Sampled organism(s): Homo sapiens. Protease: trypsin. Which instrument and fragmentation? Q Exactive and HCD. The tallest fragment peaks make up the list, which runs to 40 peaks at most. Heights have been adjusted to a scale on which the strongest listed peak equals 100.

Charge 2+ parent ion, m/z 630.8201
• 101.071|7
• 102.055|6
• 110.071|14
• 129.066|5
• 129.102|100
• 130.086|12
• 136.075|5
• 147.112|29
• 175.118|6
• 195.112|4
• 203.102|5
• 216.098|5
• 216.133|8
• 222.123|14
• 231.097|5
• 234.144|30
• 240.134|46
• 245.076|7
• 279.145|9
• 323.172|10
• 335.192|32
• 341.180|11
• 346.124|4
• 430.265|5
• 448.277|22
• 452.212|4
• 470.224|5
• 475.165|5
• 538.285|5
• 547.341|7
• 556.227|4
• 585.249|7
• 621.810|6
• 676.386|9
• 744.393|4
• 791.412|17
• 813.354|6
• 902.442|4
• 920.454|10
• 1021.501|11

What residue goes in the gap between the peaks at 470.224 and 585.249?
Between the peaks lies a gap of 115.025, matching aspartate (D), for which the residue mass is 115.027.

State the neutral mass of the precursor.
With 1.00728 as the proton mass, (m/z − 1.00728) × 2 = 1259.626 Da.

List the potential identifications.
[-17.0265]-QKTEDEVLTSK
Certainty: very strong, 99%
Other possibilities: none in contention

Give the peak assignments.
101.07 = imm(Q); 102.06 = imm(E); 129.10 = y1-18; 130.09 = y1-17; 147.11 = y1; 203.10 = int(TE-28); 216.13 = y2-18; 222.12 = b2-18; 231.10 = int(TE); 234.14 = y2; 240.13 = b2; 245.08 = int(ED); 323.17 = b3-18; 335.19 = y3; 341.18 = b3; 346.12 = int(TED); 430.27 = y4-18; 448.28 = y4; 452.21 = b4-18; 470.22 = b4; 475.17 = int(TEDE); 547.34 = y5; 585.25 = b5; 621.81 = precursor-18^2+; 676.39 = y6; 791.41 = y7; 813.35 = b7; 902.44 = y8-18; 920.45 = y8; 1021.50 = y9

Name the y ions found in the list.
y1, y2, y3, y4, y5, y6, y7, y8 and y9.